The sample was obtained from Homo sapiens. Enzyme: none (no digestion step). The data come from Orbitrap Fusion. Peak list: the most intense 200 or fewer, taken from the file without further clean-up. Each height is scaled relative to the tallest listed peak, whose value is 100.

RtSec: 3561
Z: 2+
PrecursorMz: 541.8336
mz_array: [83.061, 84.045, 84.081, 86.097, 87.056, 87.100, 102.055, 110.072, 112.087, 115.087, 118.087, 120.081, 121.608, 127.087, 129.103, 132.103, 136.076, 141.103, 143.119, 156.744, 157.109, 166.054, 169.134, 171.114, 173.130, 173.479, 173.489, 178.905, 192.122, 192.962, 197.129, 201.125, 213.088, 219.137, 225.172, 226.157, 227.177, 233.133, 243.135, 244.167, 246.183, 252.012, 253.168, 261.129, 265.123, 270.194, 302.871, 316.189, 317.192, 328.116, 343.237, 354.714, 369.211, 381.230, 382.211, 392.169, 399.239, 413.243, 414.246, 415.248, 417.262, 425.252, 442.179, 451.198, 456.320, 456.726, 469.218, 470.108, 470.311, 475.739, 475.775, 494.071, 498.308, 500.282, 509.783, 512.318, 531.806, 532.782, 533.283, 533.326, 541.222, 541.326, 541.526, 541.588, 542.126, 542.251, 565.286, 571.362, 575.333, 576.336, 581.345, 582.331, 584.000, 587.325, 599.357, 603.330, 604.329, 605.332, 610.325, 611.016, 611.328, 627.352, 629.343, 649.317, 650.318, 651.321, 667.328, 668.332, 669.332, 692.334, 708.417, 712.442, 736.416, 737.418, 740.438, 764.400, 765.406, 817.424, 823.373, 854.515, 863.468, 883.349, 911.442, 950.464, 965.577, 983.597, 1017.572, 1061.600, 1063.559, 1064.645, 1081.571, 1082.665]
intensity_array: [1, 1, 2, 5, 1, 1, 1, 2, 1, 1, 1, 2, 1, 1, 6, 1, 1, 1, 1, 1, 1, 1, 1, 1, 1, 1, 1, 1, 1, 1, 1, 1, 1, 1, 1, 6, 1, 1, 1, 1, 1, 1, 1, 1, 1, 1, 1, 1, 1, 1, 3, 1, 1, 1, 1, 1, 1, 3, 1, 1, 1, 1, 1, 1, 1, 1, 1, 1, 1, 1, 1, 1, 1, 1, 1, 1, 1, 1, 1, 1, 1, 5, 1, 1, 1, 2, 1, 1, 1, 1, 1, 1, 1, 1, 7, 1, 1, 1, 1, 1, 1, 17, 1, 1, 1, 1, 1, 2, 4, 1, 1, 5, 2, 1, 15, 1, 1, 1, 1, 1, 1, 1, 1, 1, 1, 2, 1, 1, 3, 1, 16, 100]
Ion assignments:
118.09,y1
246.18,y2
343.24,y3
456.32,y4
270.19,b2
399.24,b3
498.31,b4
627.35,b5
740.44,b6
253.17,b2-NH3
381.23,b3-H2O
382.21,b3-NH3
610.33,b5-NH3
470.31,a4
599.36,a5
712.44,a6
533.33,precursor-NH3++
1082.67,precursor
84.05,E-H2O immonium
84.08,K-NH3 immonium
86.10,L/I immonium
102.06,E immonium
112.09,R-NH3 immonium
87.10,L/I immonium isotope
611.33,b5-NH3 isotope
Putative peptide: RIEVEIPKV (secure, 99%)
Modifications: none | Precursor mass error: +2.9 ppm | Matched intensity: 63% | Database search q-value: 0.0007 | Source protein: RNA polymerase-associated protein LEO1 (LEO1, Q8WVC0) | Protein's organism: Homo sapiens | Stretches of unproven order: R1-I2